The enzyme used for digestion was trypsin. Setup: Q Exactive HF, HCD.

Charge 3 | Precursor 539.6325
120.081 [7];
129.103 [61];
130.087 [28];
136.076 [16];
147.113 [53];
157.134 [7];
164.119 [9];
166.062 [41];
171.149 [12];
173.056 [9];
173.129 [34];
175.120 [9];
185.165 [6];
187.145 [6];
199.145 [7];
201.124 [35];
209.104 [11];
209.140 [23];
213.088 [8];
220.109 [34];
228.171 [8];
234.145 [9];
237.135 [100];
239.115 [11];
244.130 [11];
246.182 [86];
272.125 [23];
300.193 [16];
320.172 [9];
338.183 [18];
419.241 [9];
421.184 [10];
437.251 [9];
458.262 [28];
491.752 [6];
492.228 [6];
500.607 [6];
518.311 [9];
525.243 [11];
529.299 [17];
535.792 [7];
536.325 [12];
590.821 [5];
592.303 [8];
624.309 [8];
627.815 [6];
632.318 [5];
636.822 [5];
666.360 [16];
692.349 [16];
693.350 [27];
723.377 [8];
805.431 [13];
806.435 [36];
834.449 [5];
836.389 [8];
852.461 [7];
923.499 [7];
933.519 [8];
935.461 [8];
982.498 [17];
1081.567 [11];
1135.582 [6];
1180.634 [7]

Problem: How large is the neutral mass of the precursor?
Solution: It is 1615.876 Da, since (m/z − 1.00728) × 3 gives that value.

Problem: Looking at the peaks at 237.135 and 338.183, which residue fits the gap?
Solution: The distance between the peaks is 101.048, which fits the residue mass of threonine (T), 101.048.

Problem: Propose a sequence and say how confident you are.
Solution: VHTVVVSTQHAPDVK
Confidence: 0.99

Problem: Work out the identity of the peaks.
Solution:
y1-18	129.10
y1-17	130.09
y1	147.11
int. VV-28	171.15
int. TV-28	173.13
int. VV	199.15
int. TV	201.12
int. HA	209.10
a2	209.14
int. PD	213.09
y2-18	228.17
b2	237.14
int. HT	239.12
y2	246.18
int. TVV	300.19
b3-18	320.17
b3	338.18
b4-18	419.24
int. HAPD	421.18
b4	437.25
y4	458.26
y9^2	491.75
b5-18	518.31
y5	529.30
b10-18^2	535.79
b5	536.33
y11^2	590.82
y6	666.36
b9-18	933.52
y9	982.50
y10	1081.57
y11	1180.63